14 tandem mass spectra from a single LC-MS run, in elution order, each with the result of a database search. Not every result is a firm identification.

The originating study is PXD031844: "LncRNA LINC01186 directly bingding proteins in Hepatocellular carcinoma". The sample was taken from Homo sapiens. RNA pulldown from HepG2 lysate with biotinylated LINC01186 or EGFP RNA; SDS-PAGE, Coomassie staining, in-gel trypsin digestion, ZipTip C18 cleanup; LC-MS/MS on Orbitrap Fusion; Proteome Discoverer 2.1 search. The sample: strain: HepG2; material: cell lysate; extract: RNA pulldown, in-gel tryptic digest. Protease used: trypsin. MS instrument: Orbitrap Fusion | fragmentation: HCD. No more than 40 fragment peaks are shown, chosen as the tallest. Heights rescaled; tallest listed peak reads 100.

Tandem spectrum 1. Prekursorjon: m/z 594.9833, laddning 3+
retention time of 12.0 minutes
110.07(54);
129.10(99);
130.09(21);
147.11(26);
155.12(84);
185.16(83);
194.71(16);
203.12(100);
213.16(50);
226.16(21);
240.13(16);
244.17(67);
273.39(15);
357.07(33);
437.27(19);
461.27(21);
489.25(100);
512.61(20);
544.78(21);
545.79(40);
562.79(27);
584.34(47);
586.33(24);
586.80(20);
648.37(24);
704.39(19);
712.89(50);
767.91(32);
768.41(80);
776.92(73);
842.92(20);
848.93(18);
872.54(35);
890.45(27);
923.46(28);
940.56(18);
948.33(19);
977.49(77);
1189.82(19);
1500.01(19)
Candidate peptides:
1) VMQEQGTHPKFQKPK	99%
Mass error: +1.9 ppm | Intensity explained: 46% | Bonds covered: 7 of 14 | Neutral mass: 1781.928 Da
Labelled peaks: 203.12 [a2]; 129.10 [y1-H2O]; 768.41 [y13-NH3 2+]; 776.92 [y13 2+]; 244.17 [y2]; 110.07 [immonium H]; 712.89 [y12 2+]; 584.34 [y10 2+]; 872.54 [y7]; 767.91 [y13-H2O 2+]; 147.11 [y1]; 648.37 [y11 2+]; 226.16 [y2-H2O]; 130.09 [y1-NH3]

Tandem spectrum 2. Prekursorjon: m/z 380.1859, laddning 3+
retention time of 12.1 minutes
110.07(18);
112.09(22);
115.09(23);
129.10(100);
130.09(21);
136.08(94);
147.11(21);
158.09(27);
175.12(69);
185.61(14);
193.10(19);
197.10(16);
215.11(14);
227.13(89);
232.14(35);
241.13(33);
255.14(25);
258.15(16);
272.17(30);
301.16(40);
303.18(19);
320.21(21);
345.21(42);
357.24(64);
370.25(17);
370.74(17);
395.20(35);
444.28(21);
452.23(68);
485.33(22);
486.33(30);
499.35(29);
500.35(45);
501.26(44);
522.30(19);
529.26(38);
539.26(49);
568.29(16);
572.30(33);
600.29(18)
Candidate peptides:
1) SGRPMASGYGR	99%
Mass error: +0.8 ppm | Intensity explained: 43% | Bonds covered: 7 of 10 | Neutral mass: 1137.536 Da
Labelled peaks: 136.08 [immonium Y]; 175.12 [y1]; 452.23 [y4]; 539.26 [y5]; 501.26 [a5]; 301.16 [b3]; 529.26 [b5]; 232.14 [y2]; 395.20 [y3]; 572.30 [a6]; 158.09 [y1-NH3]; 112.09 [immonium R-NH3]; 600.29 [b6]; 215.11 [y2-NH3]

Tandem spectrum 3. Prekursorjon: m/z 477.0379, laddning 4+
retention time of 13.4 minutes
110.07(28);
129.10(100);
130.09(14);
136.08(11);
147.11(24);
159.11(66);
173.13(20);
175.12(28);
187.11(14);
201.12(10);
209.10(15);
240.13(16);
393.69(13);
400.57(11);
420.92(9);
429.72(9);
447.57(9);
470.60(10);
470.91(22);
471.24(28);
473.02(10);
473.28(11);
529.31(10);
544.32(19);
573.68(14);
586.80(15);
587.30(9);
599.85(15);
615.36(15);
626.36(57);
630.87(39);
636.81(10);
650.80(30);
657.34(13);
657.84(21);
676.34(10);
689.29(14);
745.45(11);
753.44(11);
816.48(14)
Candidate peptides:
1) SVTTKKPPLAQKPSVAPR	90%
Mass error: +0.9 ppm | Intensity explained: 29% | Bonds covered: 5 of 17 | Neutral mass: 1904.122 Da
Labelled peaks: 159.11 [a2]; 626.36 [y6]; 630.87 [y12 2+]; 175.12 [y1]; 187.11 [b2]; 573.68 [y16 3+]; 529.31 [y5]; 420.92 [y12 3+]

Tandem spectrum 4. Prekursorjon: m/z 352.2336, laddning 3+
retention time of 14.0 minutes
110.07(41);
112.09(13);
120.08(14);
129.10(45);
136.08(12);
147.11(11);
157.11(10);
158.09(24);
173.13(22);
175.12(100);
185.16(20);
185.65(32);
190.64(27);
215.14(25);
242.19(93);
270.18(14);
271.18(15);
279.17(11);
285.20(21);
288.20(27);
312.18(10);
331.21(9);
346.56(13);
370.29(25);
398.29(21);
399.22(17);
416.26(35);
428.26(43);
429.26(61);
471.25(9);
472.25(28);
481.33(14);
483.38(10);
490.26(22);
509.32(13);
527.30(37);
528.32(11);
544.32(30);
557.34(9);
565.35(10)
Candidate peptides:
1) RKLLQQIR	99%
Mass error: +1.8 ppm | Intensity explained: 40% | Bonds covered: 6 of 7 | Neutral mass: 1053.679 Da
Labelled peaks: 175.12 [y1]; 527.30 [y4-NH3]; 416.26 [y3]; 544.32 [y4]; 288.20 [y2]; 190.64 [b3-H2O 2+]; 370.29 [a3]; 158.09 [y1-NH3]; 285.20 [b2]; 398.29 [b3]; 271.18 [y2-NH3]; 112.09 [immonium R-NH3]; 346.56 [p-NH3 3+]; 157.11 [y1-H2O]

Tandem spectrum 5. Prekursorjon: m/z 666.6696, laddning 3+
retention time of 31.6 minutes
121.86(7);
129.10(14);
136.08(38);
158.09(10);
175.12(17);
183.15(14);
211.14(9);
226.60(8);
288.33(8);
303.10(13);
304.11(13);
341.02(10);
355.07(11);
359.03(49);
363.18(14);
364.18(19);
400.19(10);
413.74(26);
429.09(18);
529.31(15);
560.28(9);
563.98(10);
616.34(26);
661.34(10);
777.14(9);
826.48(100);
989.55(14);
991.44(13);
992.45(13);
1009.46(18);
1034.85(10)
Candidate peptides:
1) SRSSSVGSSSSYPISPAVSR	90%
Mass error: +2.8 ppm | Intensity explained: 57% | Bonds covered: 5 of 19 | Neutral mass: 1996.987 Da
Labelled peaks: 826.48 [y8]; 136.08 [immonium Y]; 616.34 [y6]; 413.74 [y8 2+]; 1009.46 [b11]; 175.12 [y1]; 529.31 [y5]; 183.15 [internal PI-CO]; 989.55 [y9]; 992.45 [b11-H2O isotope]; 991.44 [b11-H2O]; 158.09 [y1-NH3]; 211.14 [internal PI]

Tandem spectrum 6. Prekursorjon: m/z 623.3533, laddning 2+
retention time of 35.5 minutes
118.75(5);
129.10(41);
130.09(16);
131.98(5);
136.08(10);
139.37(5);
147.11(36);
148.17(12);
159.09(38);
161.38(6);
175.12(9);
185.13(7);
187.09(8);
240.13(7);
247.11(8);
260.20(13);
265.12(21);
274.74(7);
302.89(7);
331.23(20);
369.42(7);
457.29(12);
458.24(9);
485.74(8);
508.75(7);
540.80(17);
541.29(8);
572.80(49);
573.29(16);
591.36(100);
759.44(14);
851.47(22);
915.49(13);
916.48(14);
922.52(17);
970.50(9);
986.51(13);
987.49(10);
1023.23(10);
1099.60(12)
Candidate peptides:
1) KRMEIQEAIK	85%
2) something unlisted	15%
Mass error: +0.8 ppm | Intensity explained: 26% | Bonds covered: 3 of 9 | Neutral mass: 1244.692 Da
Labelled peaks: 129.10 [y1-H2O]; 147.11 [y1]; 331.23 [y3]; 130.09 [y1-NH3]; 986.51 [b8]; 260.20 [y2]; 1099.60 [b9]; 458.24 [b7 2+]; 541.29 [b9-H2O 2+]

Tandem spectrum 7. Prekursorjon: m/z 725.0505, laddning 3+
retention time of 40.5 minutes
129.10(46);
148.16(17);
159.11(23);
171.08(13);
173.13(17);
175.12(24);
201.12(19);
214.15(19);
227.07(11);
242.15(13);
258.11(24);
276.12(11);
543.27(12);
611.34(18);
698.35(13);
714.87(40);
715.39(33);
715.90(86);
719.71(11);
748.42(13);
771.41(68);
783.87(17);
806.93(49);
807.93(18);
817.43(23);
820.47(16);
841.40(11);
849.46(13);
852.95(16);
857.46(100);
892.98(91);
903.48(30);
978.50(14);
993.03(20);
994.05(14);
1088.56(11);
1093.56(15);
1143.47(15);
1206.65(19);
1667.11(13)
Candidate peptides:
1) TSSIATALNTSGAGGSRPAQAVR	90%
Mass error: +2.3 ppm | Intensity explained: 47% | Bonds covered: 8 of 22 | Neutral mass: 2172.130 Da
Labelled peaks: 857.46 [y18 2+]; 892.98 [y19 2+]; 771.41 [y16 2+]; 806.93 [y17 2+]; 714.87 [y15 2+]; 175.12 [y1]; 258.11 [b3-H2O]; 993.03 [y21 2+]; 201.12 [internal SI]; 173.13 [internal SI-CO]; 171.08 [b2-H2O]; 543.27 [b6-H2O]; 276.12 [b3]

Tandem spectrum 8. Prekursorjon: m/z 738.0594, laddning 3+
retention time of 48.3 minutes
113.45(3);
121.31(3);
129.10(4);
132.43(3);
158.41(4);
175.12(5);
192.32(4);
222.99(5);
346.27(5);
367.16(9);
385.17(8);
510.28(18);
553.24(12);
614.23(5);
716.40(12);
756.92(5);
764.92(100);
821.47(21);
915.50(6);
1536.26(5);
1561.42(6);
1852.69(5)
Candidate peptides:
1) (+42.01)-SGPTWLPPKQPEPARAPQGR	90%
Mass error: +0.7 ppm | Intensity explained: 67% | Bonds covered: 5 of 19 | Neutral mass: 2211.156 Da
Labelled peaks: 764.92 [y14 2+]; 821.47 [y15 2+]; 716.40 [y13 2+]; 553.24 [b5-H2O]; 367.16 [b4-H2O]; 385.17 [b4]; 175.12 [y1]

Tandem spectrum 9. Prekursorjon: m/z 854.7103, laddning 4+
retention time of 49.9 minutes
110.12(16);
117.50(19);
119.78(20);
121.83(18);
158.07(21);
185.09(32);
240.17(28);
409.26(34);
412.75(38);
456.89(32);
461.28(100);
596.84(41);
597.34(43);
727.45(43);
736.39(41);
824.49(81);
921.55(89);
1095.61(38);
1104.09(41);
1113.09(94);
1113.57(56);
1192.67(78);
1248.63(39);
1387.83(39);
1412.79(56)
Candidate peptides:
1) LREGLKNQSPTEAEKPASSSLPSSPPPQLLTR	60%
2) something unlisted	40%
Neutral mass: 3414.812 Da
Labelled peaks: 461.28 [y8 2+]; 921.55 [y8]; 824.49 [y7]; 1192.67 [y11]; 727.45 [y6]; 597.34 [y11 2+ isotope]; 596.84 [y11 2+]; 1095.61 [y10]; 412.75 [y7 2+]; 185.09 [internal SP]

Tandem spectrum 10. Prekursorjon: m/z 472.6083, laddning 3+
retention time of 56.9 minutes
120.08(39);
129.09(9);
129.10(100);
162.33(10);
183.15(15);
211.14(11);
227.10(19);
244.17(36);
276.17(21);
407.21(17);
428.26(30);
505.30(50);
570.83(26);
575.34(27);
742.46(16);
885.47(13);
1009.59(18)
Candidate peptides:
1) FKMPEINIKAPK	90%
Mass error: +1.7 ppm | Intensity explained: 72% | Bonds covered: 3 of 11 | Neutral mass: 1414.803 Da
Labelled peaks: 129.10 [y1-H2O]; 505.30 [y9 2+]; 120.08 [immonium F]; 244.17 [y2]; 570.83 [y10 2+]; 276.17 [b2]; 227.10 [internal PE]; 1009.59 [y9]; 407.21 [b3]

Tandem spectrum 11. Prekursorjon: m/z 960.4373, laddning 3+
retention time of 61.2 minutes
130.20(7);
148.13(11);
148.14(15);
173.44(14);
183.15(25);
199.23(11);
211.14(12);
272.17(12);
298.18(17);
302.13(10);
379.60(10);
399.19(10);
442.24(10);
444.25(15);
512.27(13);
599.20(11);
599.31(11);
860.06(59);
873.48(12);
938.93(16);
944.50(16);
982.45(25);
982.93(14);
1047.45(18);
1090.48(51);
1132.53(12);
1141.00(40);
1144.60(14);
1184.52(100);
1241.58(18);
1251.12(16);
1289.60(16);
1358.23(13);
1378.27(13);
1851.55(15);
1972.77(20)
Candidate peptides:
1) VSDPISTSESSEEEEEAEAETAKATPR	90%
Mass error: +2.1 ppm | Intensity explained: 67% | Bonds covered: 12 of 26 | Neutral mass: 2878.290 Da
Labelled peaks: 1184.52 [y22 2+]; 860.06 [y24 3+]; 1090.48 [b11]; 1141.00 [y21 2+]; 183.15 [internal PI-CO]; 982.45 [y18 2+]; 298.18 [internal PIS]; 944.50 [y9]; 1289.60 [y24 2+]; 938.93 [y17 2+]; 444.25 [y4]; 1144.60 [y11]; 512.27 [b5]; 272.17 [y2]; 873.48 [y8]; 211.14 [internal PI]; 599.31 [b6]; 302.13 [b3]; 399.19 [b4]

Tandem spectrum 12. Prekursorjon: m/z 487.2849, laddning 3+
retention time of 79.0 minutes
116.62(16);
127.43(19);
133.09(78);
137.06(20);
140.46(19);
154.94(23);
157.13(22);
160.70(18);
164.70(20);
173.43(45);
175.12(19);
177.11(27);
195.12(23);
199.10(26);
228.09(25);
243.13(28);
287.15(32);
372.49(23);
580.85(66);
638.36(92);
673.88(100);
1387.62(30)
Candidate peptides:
1) LADSLRLQQLFR	90%
Mass error: +1.5 ppm | Intensity explained: 39% | Bonds covered: 4 of 11 | Neutral mass: 1458.833 Da
Labelled peaks: 673.88 [y11 2+]; 638.36 [y10 2+]; 580.85 [y9 2+]; 157.13 [a2]; 175.12 [y1]

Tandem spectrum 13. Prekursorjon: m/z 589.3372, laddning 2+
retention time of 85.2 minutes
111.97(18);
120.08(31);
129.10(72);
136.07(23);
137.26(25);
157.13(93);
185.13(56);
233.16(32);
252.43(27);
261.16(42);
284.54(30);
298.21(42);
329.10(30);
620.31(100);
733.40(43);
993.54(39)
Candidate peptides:
1) AILFLPMSAKS	90%
Mass error: +1.8 ppm | Intensity explained: 68% | Bonds covered: 4 of 10 | Neutral mass: 1176.660 Da
Labelled peaks: 620.31 [y6]; 157.13 [a2]; 185.13 [b2]; 733.40 [y7]; 298.21 [b3]; 261.16 [internal LF]; 993.54 [y9]; 233.16 [internal LF-CO]; 120.08 [immonium F]

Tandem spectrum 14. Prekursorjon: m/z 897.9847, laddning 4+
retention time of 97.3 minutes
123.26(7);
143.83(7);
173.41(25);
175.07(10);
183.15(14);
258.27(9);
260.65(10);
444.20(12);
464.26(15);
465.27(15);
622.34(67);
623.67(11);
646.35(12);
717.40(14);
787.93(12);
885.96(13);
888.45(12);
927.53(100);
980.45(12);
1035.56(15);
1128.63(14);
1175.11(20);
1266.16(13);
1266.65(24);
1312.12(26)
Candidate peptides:
1) SSSSLLASPGHISVKEPTPSIASDISLPIATQELR	60%
2) something unlisted	40%
Neutral mass: 3587.910 Da
Labelled peaks: 927.53 [y8]; 1266.65 [b26-NH3 2+]; 1175.11 [b24 2+]; 464.26 [y8 2+]; 717.40 [y6]; 1266.16 [b26-H2O 2+]; 646.35 [b7]; 444.20 [b5-H2O]; 175.07 [b2]